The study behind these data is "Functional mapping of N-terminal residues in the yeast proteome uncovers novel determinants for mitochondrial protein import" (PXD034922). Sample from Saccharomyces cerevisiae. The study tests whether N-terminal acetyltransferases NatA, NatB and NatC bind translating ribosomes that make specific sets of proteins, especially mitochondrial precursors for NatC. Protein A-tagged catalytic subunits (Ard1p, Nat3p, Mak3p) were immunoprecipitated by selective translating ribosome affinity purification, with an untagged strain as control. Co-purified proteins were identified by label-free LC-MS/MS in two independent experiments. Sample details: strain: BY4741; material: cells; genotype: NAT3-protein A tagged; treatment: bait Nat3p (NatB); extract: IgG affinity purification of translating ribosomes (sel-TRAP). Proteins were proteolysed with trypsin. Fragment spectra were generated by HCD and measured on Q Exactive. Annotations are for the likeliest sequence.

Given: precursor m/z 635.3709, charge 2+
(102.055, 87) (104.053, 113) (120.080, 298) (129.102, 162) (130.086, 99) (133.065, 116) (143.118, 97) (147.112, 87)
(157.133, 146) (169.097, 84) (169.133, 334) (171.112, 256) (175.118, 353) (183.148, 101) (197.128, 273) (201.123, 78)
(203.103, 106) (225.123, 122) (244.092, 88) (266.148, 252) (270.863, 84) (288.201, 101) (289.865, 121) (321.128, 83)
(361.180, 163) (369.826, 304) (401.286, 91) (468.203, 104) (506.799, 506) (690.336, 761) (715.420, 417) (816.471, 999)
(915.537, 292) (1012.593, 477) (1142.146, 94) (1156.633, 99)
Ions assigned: 175.118 y1 +R, 288.201 y2 +L, 401.286 y3 +L, 715.420 y5 +WQ, 816.471 y6 +T, 915.537 y7 +V, 1012.593 y8 +P, 506.799 y8(2+), 171.112 b2 +LG, 143.118 a2, 169.133 internal PV-CO, 197.128 internal PV, 201.123 internal VT
Top candidate: LGSPVTWQLLR
Confidence: very strong
Mods: none | Chemical formula: C59H96N16O15 | Precursor error: +2.5 ppm | Explained intensity: 54% | Bonds covered: 8 of 10 | Protein: Lariat debranching enzyme (DBR1, P24309) | Observed mass: 1268.727 Da